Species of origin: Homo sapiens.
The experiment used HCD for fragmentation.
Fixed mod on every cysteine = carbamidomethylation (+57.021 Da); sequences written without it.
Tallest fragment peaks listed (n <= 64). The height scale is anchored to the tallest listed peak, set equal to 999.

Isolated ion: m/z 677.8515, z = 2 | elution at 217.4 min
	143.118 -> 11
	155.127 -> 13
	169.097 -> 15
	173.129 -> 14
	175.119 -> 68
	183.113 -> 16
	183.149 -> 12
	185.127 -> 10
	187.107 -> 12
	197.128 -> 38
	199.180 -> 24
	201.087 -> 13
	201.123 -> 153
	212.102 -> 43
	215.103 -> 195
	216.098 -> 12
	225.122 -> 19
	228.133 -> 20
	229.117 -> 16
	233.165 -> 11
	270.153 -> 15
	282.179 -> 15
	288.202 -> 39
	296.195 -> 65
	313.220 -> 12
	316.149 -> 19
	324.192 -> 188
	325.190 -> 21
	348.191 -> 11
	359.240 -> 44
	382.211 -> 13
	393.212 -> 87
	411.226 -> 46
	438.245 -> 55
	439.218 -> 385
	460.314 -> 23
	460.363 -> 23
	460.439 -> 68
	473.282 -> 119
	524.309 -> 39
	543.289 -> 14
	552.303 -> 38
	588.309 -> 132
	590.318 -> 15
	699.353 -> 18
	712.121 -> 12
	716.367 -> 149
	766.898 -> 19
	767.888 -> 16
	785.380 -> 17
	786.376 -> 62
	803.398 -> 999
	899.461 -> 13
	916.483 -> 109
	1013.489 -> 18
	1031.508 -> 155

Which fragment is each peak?
175.119 = y1 +R, 288.202 = y2 +L, 359.240 = y3 +A, 473.282 = y4 +N, 588.309 = y5 +D, 716.367 = y6 +Q, 803.398 = y7 +S, 916.483 = y8 +I, 1031.508 = y9 +D, 225.122 = b2 +[Gln->pyro-Glu]-QL, 324.192 = b3 +V, 439.218 = b4 +D, 552.303 = b5 +I, 785.380 = y7-H2O, 786.376 = y7-NH3, 899.461 = y8-NH3, 197.128 = a2, 296.195 = a3, 411.226 = a4, 524.309 = a5, 173.129 = int(IS-CO), 183.113 = int(IS-H2O), 185.127 = int(AL), 187.107 = int(VD-CO), 201.123 = int(IS), 215.103 = int(VD), 216.098 = int(SQ), 229.117 = int(DI), 316.149 = int(DIS)

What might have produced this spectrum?
  [Gln->pyro-Glu]-QLVDISQDNALR [very high, 99%]